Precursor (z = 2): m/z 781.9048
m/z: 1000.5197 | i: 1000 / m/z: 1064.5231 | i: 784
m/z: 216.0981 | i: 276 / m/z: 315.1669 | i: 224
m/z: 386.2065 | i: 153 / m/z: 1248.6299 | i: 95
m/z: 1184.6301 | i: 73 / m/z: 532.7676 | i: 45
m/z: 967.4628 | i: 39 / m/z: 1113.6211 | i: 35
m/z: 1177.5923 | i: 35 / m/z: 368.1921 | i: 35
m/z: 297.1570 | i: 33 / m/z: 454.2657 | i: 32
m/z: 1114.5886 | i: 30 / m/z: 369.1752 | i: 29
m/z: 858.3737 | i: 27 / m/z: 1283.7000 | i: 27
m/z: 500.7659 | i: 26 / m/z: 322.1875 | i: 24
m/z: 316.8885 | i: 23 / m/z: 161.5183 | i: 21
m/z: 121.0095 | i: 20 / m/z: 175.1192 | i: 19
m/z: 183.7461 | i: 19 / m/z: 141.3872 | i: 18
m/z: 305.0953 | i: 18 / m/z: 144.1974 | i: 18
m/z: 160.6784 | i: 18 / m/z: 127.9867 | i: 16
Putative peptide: SQVALPAQGM(+15.99)IEFR (prob. 0.99)
Calculated monoisotopic mass: 1561.7923 Da
Precursor error: +1.8 ppm
Share of listed intensity explained: 88%
Bond coverage: 7 of 13
Precursor neutral mass: 1561.795 Da
Ion assignments: 175.12 (y1), 322.19 (y2), 967.46 (y8), 1064.52 (y9), 532.77 (y9++), 1177.59 (y10), 1248.63 (y11), 216.10 (b2), 315.17 (b3), 386.21 (b4), 1000.52 (y9-CH4SO), 500.77 (y9-CH4SO++), 297.16 (b3-H2O), 368.19 (b4-H2O), 369.18 (b4-NH3)

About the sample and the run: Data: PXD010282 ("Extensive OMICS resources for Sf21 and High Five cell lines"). Species in the dataset: Spodoptera frugiperda and Trichoplusia ni. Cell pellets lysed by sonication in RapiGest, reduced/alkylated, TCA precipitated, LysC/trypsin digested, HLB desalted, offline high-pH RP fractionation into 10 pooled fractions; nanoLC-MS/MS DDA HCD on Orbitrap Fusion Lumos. Sample details: strain: High Five; material: cells; extract: tryptic peptides, high pH reversed-phase prefractionated; method: MaxQuant Andromeda peak list, HCD FTMS. Protein cleavage by trypsin. The peak lists were processed by MaxQuant, which moves fragments of known charge to their 1+ m/z.